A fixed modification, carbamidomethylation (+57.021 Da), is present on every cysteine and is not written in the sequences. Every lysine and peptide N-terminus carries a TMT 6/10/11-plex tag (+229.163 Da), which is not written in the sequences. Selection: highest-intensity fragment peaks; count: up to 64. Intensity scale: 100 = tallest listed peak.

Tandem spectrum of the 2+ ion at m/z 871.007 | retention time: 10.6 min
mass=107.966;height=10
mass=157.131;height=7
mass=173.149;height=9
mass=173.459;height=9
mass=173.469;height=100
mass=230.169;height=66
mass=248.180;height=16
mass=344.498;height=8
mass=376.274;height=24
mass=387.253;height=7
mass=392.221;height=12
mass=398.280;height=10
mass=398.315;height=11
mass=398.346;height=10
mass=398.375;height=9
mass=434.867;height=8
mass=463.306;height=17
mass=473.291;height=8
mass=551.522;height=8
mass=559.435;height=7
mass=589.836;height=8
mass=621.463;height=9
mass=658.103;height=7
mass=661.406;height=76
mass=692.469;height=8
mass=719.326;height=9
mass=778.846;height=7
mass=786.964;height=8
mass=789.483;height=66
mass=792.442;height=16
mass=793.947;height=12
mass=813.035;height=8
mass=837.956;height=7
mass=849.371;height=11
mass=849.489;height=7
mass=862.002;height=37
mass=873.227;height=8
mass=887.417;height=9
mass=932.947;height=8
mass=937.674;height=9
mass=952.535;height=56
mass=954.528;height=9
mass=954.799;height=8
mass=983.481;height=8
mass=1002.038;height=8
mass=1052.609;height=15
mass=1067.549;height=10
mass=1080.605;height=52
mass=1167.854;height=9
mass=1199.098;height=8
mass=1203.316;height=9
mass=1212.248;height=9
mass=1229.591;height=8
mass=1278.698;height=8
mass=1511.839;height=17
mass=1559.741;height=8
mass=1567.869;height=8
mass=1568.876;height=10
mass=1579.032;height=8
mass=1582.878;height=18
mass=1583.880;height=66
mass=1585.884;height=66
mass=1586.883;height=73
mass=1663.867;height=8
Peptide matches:
- SKDYQPTSK: 0.99
Calculated monoisotopic mass: 1740.0026 Da
Matched intensity: 36%
Protein's organism: Chaetomium thermophilum
Order not fixed by the main ion series: S1-K2, P6-T7
Fragment matches: 376.274 y1+ | 463.306 y2+ | 661.406 y4+ | 1067.549 y7+ | 789.483 b3+ | 952.535 b4+ | 1080.605 b5+ | 1278.698 b7+ | 1052.609 a5+ | 862.002 prec-H2O++ | 230.169 whole tag

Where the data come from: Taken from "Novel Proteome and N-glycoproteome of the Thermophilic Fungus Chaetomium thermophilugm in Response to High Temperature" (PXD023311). The sample is from Thermochaetoides thermophila. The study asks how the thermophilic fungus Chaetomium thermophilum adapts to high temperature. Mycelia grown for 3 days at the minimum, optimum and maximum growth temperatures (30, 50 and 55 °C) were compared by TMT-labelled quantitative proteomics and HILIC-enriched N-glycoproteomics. The protein sample was treated with trypsin for digestion. Peptides were fragmented with HCD and the spectra were recorded on Q Exactive Plus.